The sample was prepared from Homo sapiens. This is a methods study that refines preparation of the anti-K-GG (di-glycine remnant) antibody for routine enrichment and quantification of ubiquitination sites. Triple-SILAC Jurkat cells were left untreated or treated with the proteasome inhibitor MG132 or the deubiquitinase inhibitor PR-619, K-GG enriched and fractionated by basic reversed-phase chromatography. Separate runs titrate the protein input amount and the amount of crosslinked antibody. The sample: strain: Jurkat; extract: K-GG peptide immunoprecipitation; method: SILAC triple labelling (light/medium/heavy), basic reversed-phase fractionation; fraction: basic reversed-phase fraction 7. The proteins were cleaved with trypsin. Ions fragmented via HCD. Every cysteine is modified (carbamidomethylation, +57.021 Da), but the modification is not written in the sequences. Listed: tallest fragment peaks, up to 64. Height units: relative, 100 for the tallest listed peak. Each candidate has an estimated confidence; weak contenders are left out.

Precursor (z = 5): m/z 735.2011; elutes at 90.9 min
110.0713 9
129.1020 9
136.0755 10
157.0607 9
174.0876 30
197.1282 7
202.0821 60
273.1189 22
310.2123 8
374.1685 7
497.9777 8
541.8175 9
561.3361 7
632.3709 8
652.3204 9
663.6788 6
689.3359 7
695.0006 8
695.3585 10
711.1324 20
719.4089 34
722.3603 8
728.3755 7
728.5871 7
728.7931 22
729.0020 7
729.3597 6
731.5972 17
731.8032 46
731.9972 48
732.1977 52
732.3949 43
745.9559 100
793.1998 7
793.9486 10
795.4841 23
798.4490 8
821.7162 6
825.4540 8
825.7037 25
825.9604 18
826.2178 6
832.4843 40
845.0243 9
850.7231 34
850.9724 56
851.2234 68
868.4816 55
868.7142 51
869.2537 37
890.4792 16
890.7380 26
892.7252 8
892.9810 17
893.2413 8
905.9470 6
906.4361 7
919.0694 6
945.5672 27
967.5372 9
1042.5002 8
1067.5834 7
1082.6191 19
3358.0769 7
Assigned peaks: [(561.3361, "y5"), (632.3709, "y6 +A"), (719.4089, "y7 +S"), (832.4843, "y8 +L"), (945.5672, "y9 +L"), (1082.6191, "y10 +H"), (541.8175, "y10^2+"), (745.9559, "y14^2+"), (795.4841, "y15^2+ +V"), (845.0243, "y16^2+ +V"), (868.4816, "y24^3+"), (202.0821, "b2 +NS"), (273.1189, "b3 +A"), (374.1685, "b4 +T"), (695.0006, "b20^3+"), (174.0876, "a2"), (731.5972, "prec-H2O^5+"), (731.8032, "prec-NH3^5+"), (197.1282, "internal VP"), (310.2123, "internal PVL"), (110.0713, "H immonium"), (731.9972, "prec-NH3^5+ isotope"), (732.1977, "prec-NH3^5+ 2nd isotope"), (732.3949, "prec-NH3^5+ 3rd isotope")]
First choice: NSATEAAKPAKPDEKGEMQVVPVLVHLLSAISSVR, 90%
Mods: none
Molecular formula: C160H271N45O51S
Monoisotopic mass: 3670.9716 Da
Intensity explained: 53%
Bond coverage: 13 of 34
Protein match: Exosome RNA helicase MTR4 (MTREX, P42285)
Protein positions: 709-743
Residues whose order the peaks leave open: N1-S2, E5-K11, P12-Q19, P22-V25, I31-R35